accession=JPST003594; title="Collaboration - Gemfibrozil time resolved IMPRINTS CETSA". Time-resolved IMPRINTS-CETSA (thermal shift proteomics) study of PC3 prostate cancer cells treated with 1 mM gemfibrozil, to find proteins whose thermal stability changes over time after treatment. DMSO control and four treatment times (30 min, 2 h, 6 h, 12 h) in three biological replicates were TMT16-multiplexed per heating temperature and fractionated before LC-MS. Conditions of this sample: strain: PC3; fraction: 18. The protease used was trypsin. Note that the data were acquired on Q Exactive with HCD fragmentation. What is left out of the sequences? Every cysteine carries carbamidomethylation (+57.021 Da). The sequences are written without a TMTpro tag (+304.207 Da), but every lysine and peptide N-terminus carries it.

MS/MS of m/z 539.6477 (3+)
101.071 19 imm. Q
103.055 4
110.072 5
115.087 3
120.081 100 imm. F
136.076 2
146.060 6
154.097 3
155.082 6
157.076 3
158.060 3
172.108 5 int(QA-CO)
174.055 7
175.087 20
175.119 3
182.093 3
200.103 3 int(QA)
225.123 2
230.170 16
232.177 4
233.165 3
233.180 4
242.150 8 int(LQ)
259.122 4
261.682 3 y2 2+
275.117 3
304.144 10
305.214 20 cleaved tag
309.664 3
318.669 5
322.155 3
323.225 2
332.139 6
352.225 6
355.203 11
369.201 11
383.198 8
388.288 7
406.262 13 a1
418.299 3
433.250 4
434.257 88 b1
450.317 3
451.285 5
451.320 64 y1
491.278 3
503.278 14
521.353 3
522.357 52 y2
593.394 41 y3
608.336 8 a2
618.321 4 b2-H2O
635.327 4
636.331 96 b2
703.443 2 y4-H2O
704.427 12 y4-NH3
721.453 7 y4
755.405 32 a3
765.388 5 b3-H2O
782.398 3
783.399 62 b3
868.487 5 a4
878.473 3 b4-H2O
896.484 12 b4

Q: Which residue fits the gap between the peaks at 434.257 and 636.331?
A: The difference is 202.074, which corresponds to tryptophan (W) with oxidation, residue mass 202.074.

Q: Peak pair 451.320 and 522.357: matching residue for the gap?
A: The residue matching the gap of 71.037 is alanine (A), residue mass 71.037.

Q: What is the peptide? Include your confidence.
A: EW(ox)FLQAAK (probable)

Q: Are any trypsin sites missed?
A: Zero missed sites.

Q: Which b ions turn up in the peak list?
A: b1, b2, b3 and b4.